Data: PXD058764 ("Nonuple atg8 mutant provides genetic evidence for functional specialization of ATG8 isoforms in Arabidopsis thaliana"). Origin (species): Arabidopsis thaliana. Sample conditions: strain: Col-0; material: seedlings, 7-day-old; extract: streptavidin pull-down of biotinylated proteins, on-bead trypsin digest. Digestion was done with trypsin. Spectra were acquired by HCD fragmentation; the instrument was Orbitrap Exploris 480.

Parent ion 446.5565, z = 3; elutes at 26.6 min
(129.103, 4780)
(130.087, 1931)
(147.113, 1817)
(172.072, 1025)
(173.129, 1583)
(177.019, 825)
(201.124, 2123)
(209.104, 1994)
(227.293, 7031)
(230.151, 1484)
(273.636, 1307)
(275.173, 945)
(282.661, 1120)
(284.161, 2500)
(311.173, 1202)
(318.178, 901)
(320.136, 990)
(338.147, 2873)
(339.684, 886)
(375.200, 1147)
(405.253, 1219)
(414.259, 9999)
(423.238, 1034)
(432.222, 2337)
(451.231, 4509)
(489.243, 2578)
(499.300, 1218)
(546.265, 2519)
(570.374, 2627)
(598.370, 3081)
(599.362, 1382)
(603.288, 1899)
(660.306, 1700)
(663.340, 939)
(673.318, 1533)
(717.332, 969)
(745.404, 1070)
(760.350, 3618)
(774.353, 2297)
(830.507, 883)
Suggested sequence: HAEILGGGGGGGGGGGK
Conf.: 99%
Modified residues: none
Chemical formula: C54H88N20O20
Intensity explained: 49%
Measured neutral mass: 1336.648 Da
Peak assignments: y1-H2O = 129.103, b4 = 451.231, b3 = 338.147, y7 = 489.243, y8 = 546.265, y6 = 432.222, y12 = 774.353, b2 = 209.104, y1-NH3 = 130.087, y9 = 603.288, y1 = 147.113, y10 = 660.306, y8 2+ = 273.636, b6 2+ = 311.173, y5 = 375.200, b5 2+ = 282.661, a4 = 423.238, int GGG = 172.072, b3-H2O = 320.136, y11 = 717.332, y4 = 318.178, b7 2+ = 339.684